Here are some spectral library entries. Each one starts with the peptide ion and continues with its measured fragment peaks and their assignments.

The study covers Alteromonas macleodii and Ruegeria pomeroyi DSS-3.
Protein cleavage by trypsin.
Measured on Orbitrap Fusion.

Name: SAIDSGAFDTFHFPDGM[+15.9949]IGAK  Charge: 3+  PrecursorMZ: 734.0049
157.133=23
159.076=92 b2+
175.119=16
183.113=14
200.103=11
201.123=31 y2-NH3+
203.066=13
216.098=16 int. SGA
217.137=34
218.151=17 y2+
227.139=17
229.118=59
242.077=23 int. DSG-H2O
243.133=14
245.076=14
245.131=40
257.139=13
260.087=24 int. DSG
271.176=11
272.159=24 b3+
275.171=58 y3+
285.135=24
331.124=37 int. DSGA
358.161=18
386.183=13 int. TFH
387.187=17 b4+
388.255=26 y4+
429.727=12
478.192=15
528.314=32 y6-CH4SO+
592.312=30 y6+
630.283=31
648.275=13
701.377=18
726.329=11 y13++
740.393=85 y8-CH4SO+
743.368=12
768.368=11
795.343=11
799.869=12 y14++
800.369=16 y14++ iso1
804.391=100 y8+
831.898=14 y16-CH4SO++
835.382=11 y15++
863.366=14
863.898=17 y16++
864.392=22 y16++ iso1
875.416=24 y17-CH4SO++
887.462=44 y9-CH4SO+
907.414=31 y17++
924.416=15
932.927=32 y18-CH4SO++
933.430=44 y18-CH4SO++ iso1
951.459=52 y9+
956.421=13 y18-NH3++
964.927=32 y18++
978.394=22
1010.437=14
1024.521=30 y10-CH4SO+
1055.546=13
1088.518=32 y10+
1125.463=23
1171.587=13 y11-CH4SO+
1235.583=12 y11+
Probability: 0.99

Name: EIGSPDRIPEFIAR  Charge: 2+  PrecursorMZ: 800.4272
158.092=13 y1-NH3+
169.097=12
175.119=81 y1+
197.128=25
199.107=6 int. PE-CO
215.139=44 a2+
219.112=6
225.123=12 b2-H2O+
227.102=12 int. PE
229.130=14 y2-NH3+
240.134=7
243.133=10 b2+
246.156=11 y2+
254.149=7
267.115=6
268.165=22
286.175=7
300.154=6 b3+
329.037=12
352.161=20
369.179=8 b4-H2O+
374.170=8 int. PEF
465.249=6
501.298=86 y8++
506.309=44 y4+
584.355=6
598.825=14 y10-NH3++
607.334=11 y10++
679.368=6 y12++
715.378=6 y6-NH3+
732.403=58 y6+
735.906=57 y13++
755.366=13 b7+
779.417=7
782.450=52
782.912=13
785.422=9
791.422=100 parent-H2O++
818.450=8
840.452=7 a8+
845.487=19 y7+
850.459=6
868.452=10 b8+
911.493=14
917.522=5
984.568=5 y8-NH3+
1012.539=42
1030.601=6
1066.547=6 a10+
1076.536=7 b10-H2O+
1094.547=35 b10+
1125.629=6
1126.625=6
1182.647=19
1196.640=30 y10-NH3+
1223.611=6 b11-H2O+
1241.618=19 b11+
1326.703=7 a12+
1340.694=19 y12-NH3+
1344.637=11
1354.700=10 b12+
1397.743=14 a13+
1425.739=25 b13+
1443.745=8
Probability: 0.99

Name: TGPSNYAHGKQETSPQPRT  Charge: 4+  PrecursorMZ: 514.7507
152.057=65
155.081=9
157.097=13
159.076=34 b2+
175.119=48
185.092=14
209.139=10
226.118=15
227.114=9
237.134=10
254.161=12
272.171=10
296.146=15
299.135=11 int. PSN
299.669=39 y5++
356.191=18 y3-NH3+
359.167=9
360.668=14
373.219=92 y3+
375.231=8
384.235=43
384.736=68
396.190=11
434.203=13
440.700=11
441.200=18
454.229=10
455.197=13
469.252=12
469.585=15
475.258=43
475.593=83
480.245=12
491.253=8
497.283=13
501.279=22 y4+
507.927=28
531.336=14
532.336=17
581.303=8 y5-NH3+
582.309=10
590.815=23
591.317=37
598.331=100 y5+
601.290=9
633.304=11 y17+++
642.298=10
647.351=18
651.311=9
656.302=19
657.298=21
682.834=18
683.341=29 y12++
685.361=33 y6+
692.347=11
718.388=18
719.373=12
771.325=24
772.332=39
786.409=27 y7+
900.936=16 y16++
915.448=11 y8+
1043.509=9 y9+
1228.624=9 y11+
Probability: 0.99